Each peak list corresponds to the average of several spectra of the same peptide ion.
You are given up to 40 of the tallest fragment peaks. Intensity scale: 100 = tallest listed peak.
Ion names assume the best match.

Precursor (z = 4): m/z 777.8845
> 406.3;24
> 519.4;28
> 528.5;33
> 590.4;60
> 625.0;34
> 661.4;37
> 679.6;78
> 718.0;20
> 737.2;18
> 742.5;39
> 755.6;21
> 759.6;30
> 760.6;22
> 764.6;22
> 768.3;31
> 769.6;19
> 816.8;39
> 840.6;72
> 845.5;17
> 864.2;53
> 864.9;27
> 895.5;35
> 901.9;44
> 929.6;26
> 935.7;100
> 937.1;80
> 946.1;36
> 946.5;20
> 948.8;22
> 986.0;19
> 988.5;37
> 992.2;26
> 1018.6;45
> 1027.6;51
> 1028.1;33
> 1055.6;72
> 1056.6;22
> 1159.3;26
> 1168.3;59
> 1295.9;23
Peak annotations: {"406.3": "y4", "519.4": "y5 +I", "590.4": "y6 +A", "661.4": "y7 +A", "845.5": "y9 +AI", "1055.6": "y11 +PL", "528.5": "y11++", "901.9": "y26+++", "816.8": "b14++", "895.5": "b16++ +SA", "946.1": "b17++ +T", "1027.6": "b18++ +Y", "1168.3": "b21++ +PLA", "1295.9": "b24++ +IAA", "937.1": "b17-H2O++", "1018.6": "b18-H2O++", "1159.3": "b21-H2O++", "737.2": "b6 or b12++", "1056.6": "y11 iso1"}
Match: YQNPPHYEIESDASSATYPLAIAAITGTK
Estimated confidence: highly likely
Mods: none; Molecular formula: C139H210N34O47; Bonds covered: 11 of 28

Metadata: The sample derives from Schizosaccharomyces pombe. Fragmentation technique: CID. Fragment m/z values are accurate only to about 0.5.